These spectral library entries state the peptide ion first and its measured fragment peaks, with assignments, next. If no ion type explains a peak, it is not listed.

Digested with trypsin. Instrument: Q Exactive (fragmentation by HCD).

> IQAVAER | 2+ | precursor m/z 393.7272
<peaks>
72.082 (16) <imm(V)>
84.045 (5) <imm(E-H2O)>
86.097 (100) <imm(L/I)>
101.072 (5) <imm(Q)>
102.055 (3) <imm(E)>
158.092 (3) <y1-NH3>
175.119 (18) <y1>
200.103 (4) <int QA>
214.155 (7) <a2>
225.123 (8) <b2-NH3>
242.149 (14) <b2>
304.161 (3) <y2>
313.186 (4) <b3>
328.179 (12) <y6-H2O 2+>
375.199 (9) <y3>
474.268 (8) <y4>
545.304 (48) <y5>
656.334 (4) <y6-NH3>
673.363 (8) <y6>
</peaks>
Assignment confidence: 99%

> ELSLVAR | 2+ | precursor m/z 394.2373
<peaks>
60.045 (16) <imm(S)>
72.081 (12) <imm(V)>
84.045 (9) <imm(E-H2O)>
86.097 (100) <imm(L/I)>
102.055 (7) <a1>
143.118 (14) <int VA-CO>
158.093 (2) <y1-NH3>
171.112 (2) <int VA>
173.128 (34) <int LS-CO>
175.119 (26) <y1>
183.112 (2) <int LS-H2O>
201.123 (17) <int LS>
215.139 (67) <a2>
225.124 (11) <b2-H2O>
229.129 (6) <y2-NH3>
229.657 (2) <y4 2+>
243.134 (8) <b2>
246.156 (58) <y2>
312.156 (12) <b3-H2O>
328.197 (2) <y3-NH3>
345.224 (97) <y3>
425.239 (2) <b4-H2O>
458.307 (19) <y4>
527.331 (2) <y5-H2O>
545.340 (80) <y5>
658.430 (2) <y6>
</peaks>
Assignment confidence: 99%

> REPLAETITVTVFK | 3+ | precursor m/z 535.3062
<peaks>
120.081 (29) <imm(F)>
129.102 (18) <y1-H2O>
147.113 (13) <y1>
173.128 (18) <int TV-CO>
187.144 (16) <int TI-CO>
201.087 (8) <int AE>
201.123 (21) <int TV>
215.139 (13) <int TI>
286.151 (8) <b2>
294.181 (27) <y2>
390.205 (16) <b7-H2O 2+>
393.250 (11) <y3>
468.293 (9) <a4>
494.296 (28) <y4>
496.287 (44) <b4>
506.280 (9) <b9 2+>
539.330 (9) <a5>
567.324 (53) <b5>
593.365 (24) <y5>
694.413 (100) <y6>
696.365 (53) <b6>
769.420 (7) <a7>
779.404 (34) <b7-H2O>
797.415 (54) <b7>
807.497 (23) <y7>
908.549 (16) <y8>
910.499 (7) <b8>
</peaks>
Assignment confidence: 99%

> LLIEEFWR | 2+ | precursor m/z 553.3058
<peaks>
84.045 (2) <imm(E-H2O)>
86.097 (100) <imm(L/I)>
102.055 (2) <imm(E)>
120.081 (8) <imm(F)>
158.092 (6) <y1-NH3>
159.092 (1) <imm(W)>
175.119 (9) <y1>
199.180 (71) <a2>
215.139 (7) <int IE-CO>
227.175 (44) <b2>
243.133 (8) <int IE>
340.260 (2) <b3>
344.170 (2) <y2-NH3>
361.197 (4) <y2>
372.176 (2) <int IEE>
440.218 (3) <y6 2+>
491.243 (1) <y3-NH3>
508.266 (10) <y3>
637.308 (22) <y4>
748.341 (4) <y5-H2O>
766.350 (46) <y5>
879.434 (73) <y6>
992.518 (10) <y7>
</peaks>
Assignment confidence: 99%

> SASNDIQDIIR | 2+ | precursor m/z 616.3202
<peaks>
86.097 (100) <imm(L/I)>
87.056 (11) <imm(N)>
101.072 (10) <imm(Q)>
131.082 (45) <a2>
159.076 (41) <b2>
175.119 (43) <y1>
246.108 (8) <b3>
288.203 (28) <y2>
317.109 (23) <int SND>
401.287 (14) <y3>
516.314 (22) <y4>
627.343 (8) <y5-NH3>
644.372 (65) <y5>
757.458 (38) <y6>
872.485 (32) <y7>
986.527 (15) <y8>
1073.558 (25) <y9>
</peaks>
Assignment confidence: 99%

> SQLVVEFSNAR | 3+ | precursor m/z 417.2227
<peaks>
102.055 (28) <imm(E)>
120.081 (100) <imm(F)>
158.092 (5) <y1-NH3>
175.119 (25) <y1>
185.165 (6) <int LV-CO>
199.071 (4) <b2-NH3>
201.123 (12) <int VE-CO>
207.113 (25) <int FS-CO>
213.160 (6) <int LV>
216.098 (24) <b2>
229.118 (4) <int VE>
235.107 (6) <int FS>
246.156 (6) <y2>
329.182 (32) <b3>
343.170 (4) <y3-NH3>
360.198 (14) <y3>
400.256 (7) <a4>
428.250 (20) <b4>
447.231 (48) <y4>
527.321 (6) <b5>
594.299 (32) <y5>
705.328 (11) <y6-H2O>
723.340 (10) <y6>
</peaks>
Assignment confidence: 99%